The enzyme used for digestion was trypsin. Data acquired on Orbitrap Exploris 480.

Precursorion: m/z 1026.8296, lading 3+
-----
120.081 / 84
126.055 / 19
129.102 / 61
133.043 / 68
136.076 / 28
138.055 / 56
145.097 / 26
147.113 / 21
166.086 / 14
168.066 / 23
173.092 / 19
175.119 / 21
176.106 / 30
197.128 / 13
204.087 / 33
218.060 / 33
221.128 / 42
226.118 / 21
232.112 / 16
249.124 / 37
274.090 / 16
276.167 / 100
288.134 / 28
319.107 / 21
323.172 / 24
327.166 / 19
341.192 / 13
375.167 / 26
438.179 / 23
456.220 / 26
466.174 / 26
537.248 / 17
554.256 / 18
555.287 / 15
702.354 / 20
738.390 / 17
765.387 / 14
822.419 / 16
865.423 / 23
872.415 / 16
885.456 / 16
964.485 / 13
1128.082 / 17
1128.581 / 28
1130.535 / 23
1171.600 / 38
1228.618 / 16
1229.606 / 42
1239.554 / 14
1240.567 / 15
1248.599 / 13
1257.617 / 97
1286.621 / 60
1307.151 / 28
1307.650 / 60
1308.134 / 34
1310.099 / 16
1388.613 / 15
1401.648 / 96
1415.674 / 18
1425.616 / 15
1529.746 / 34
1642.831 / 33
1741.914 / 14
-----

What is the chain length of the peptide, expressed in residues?
Residues: 29.

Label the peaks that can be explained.
175.12 is y1 +R | 276.17 is y2 +T | 554.26 is y4 +YD | 738.39 is y6 +AI | 885.46 is y7 +F | 1130.54 is y9 +NM | 1229.61 is y10 +V | 1286.62 is y11 +G | 1401.65 is y12 +N(+0.98) | 1529.75 is y13 +K | 765.39 is y13 2+ | 1642.83 is y14 +L | 1741.91 is y15 +V | 1128.08 is y21 2+ | 1171.60 is y22 2+ +S | 1257.62 is y24 2+ +GD | 1307.15 is y25 2+ +V | 1415.67 is y27 2+ +GC(+57.02) | 249.12 is b2 +FT | 466.17 is b4 +GC(+57.02) | 1248.60 is y24-H2O 2+ | 288.13 is b3-H2O | 221.13 is a2 | 438.18 is a4 | 218.06 is int GC(+57.02) | 319.11 is int TGC(+57.02) | 120.08 is Imm-F | 133.04 is Imm-C(cam) | 136.08 is Imm-Y | 1128.58 is y21 2+ isotope | 1307.65 is y25 2+ isotope

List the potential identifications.
FTGC(+57.02)VGDSGSLNAAVLKN(+0.98)GVNMFAIYDTR [confident, 99%]